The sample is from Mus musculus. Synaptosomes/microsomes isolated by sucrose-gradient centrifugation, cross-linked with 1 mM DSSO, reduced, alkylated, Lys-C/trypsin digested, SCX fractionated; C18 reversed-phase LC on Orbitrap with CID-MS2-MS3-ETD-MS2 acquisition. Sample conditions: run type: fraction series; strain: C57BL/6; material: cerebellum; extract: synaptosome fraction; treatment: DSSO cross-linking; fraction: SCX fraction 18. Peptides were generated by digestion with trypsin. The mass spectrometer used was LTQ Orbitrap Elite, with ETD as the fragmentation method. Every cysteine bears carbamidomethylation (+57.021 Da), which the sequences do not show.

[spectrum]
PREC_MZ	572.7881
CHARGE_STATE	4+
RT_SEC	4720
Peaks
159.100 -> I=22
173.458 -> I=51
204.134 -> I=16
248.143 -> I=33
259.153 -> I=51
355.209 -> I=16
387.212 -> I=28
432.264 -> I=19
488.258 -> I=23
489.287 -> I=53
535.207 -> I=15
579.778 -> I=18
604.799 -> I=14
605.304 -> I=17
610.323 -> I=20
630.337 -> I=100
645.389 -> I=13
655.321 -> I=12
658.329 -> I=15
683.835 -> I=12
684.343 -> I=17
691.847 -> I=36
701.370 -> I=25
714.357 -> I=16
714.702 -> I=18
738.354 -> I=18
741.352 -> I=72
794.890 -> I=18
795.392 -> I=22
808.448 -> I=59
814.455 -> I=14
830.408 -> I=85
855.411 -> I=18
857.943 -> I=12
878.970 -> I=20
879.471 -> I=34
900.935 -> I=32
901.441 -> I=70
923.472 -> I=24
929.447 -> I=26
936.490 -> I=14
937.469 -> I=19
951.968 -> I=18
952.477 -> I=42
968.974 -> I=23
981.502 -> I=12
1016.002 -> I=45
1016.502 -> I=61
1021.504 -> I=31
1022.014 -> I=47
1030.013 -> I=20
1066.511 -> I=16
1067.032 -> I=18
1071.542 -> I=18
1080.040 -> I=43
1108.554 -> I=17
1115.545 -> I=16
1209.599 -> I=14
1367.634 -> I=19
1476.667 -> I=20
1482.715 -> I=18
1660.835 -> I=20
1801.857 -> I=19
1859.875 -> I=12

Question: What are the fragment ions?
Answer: 630.337: z7 | 830.408: c15^2+ | 741.352: z15^2+ | 901.441: c17^2+ | 1016.502: c19^2+ 13C | 808.448: c7 | 489.287: c5 | 259.153: z3 | 1022.014: z20^2+ 13C | 1016.002: c19^2+ | 1080.040: c21^2+ | 248.143: c2 | 900.935: z17^2+ | 1021.504: z20^2+ | 387.212: z4 | 929.447: z18^2+ | 701.370: z8 | 923.472: c8 | 488.258: z5 | 795.392: c14^2+ 13C | 432.264: c4 | 1801.857: c17 | 794.890: c14^2+ | 951.968: c18^2+ | 1071.542: z11 | 738.354: c13^2+ | 605.304: z12^2+ 13C | 684.343: z14^2+ 13C | 204.134: y2 | 714.357: z21^3+ | 658.329: c12^2+ | 814.455: z9 | 604.799: z12^2+ | 1209.599: z12+H | 645.389: c6 | 655.321: z13^2+ | 683.835: z14^2+

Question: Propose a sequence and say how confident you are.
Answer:
1. MVAIGRYDGTHPCLAAATQAGK (prob. 0.99)

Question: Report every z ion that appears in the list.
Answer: z3, z4, z5, z7, z8, z9, z11, z12, z13, z14, z15, z17, z18, z20 and z21.